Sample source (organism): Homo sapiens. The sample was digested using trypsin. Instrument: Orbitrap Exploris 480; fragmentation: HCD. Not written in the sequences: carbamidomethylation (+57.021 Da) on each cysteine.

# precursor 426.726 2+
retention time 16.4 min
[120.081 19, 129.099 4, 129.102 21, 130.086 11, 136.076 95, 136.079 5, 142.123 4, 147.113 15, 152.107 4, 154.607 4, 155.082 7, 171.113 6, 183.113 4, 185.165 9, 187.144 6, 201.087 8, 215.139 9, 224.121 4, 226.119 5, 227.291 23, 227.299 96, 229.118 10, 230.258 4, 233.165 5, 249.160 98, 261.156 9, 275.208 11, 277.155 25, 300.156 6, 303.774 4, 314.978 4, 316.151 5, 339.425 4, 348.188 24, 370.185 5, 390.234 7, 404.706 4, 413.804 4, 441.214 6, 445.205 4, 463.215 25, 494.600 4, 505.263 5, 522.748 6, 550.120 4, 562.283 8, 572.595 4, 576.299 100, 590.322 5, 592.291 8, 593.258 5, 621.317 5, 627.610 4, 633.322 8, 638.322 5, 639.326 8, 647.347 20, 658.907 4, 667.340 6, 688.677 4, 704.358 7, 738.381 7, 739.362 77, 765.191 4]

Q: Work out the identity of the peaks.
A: y1 +K (147.113) | y2 +N (261.156) | y3 +S (348.188) | y4 +D (463.215) | y5 +L (576.299) | y6 +Y (739.362) | y6++ (370.185) | b2 +LY (277.155) | b3 +L (390.234) | b4 +D (505.263) | y1-H2O (129.102) | y1-NH3 (130.086) | y4-H2O (445.205) | a2 (249.160) | internal LD (229.118) | internal LDS (316.151) | immonium Y (136.076)

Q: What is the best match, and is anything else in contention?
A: LYLDSNK (0.99)

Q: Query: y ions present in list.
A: y1, y2, y3, y4, y5 and y6.